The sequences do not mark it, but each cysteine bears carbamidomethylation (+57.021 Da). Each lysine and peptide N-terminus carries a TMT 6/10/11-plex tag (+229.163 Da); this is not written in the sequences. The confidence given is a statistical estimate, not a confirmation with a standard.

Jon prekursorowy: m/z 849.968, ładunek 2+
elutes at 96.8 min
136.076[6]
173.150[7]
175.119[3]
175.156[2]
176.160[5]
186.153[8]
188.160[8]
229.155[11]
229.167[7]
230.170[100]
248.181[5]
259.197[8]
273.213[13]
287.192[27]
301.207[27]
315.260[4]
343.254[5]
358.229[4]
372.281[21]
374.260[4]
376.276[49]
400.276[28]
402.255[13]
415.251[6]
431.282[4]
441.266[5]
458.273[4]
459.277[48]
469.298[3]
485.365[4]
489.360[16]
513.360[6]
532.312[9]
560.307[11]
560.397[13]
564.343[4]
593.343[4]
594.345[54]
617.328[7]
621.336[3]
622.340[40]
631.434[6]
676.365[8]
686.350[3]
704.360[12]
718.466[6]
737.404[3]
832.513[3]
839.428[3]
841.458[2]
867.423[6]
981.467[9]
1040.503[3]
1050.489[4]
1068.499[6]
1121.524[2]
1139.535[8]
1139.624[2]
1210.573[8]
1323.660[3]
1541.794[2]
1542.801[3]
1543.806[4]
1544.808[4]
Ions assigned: [(376.276, "y1 +K"), (489.360, "y2 +I"), (560.397, "y3 +A"), (631.434, "y4 +A"), (718.466, "y5 +S"), (832.513, "y6 +N"), (1139.624, "y9 +GSY"), (287.192, "b1 +G"), (400.276, "b2 +L"), (560.307, "b3 +C"), (617.328, "b4 +G"), (704.360, "b5 +S"), (867.423, "b6 +Y"), (981.467, "b7 +N"), (1068.499, "b8 +S"), (1139.535, "b9 +A"), (1210.573, "b10 +A"), (1323.660, "b11 +I"), (686.350, "b5-H2O"), (1050.489, "b8-H2O"), (1121.524, "b9-H2O"), (259.197, "a1"), (372.281, "a2"), (532.312, "a3"), (676.365, "a5"), (839.428, "a6"), (1040.503, "a8"), (841.458, "precursor-NH3^2+"), (136.076, "Y immonium"), (230.170, "intact tag")]
Matches:
#1 GLCGSYNSAAIK (confidence 0.99)
Modified residues: only the fixed ones
Elemental formula: C68[13C]8H125N17[15N]2O22S
Monoisotopic mass: 1697.9176 Da
Explained intensity: 54%
Backbone bonds with an ion: 11 of 11
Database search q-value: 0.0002
From protein: F-ATPase gamma subunit (ATPase, R1DKU4)
Precursor neutral mass: 1697.921 Da
Order not fixed by the main ion series: none

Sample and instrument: This one is from Emiliania huxleyi. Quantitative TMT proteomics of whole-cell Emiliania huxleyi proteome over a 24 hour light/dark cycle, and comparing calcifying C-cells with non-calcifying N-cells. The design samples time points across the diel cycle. The sample was digested using trypsin. The mass spectrometer used was Q Exactive HF, with HCD as the fragmentation method.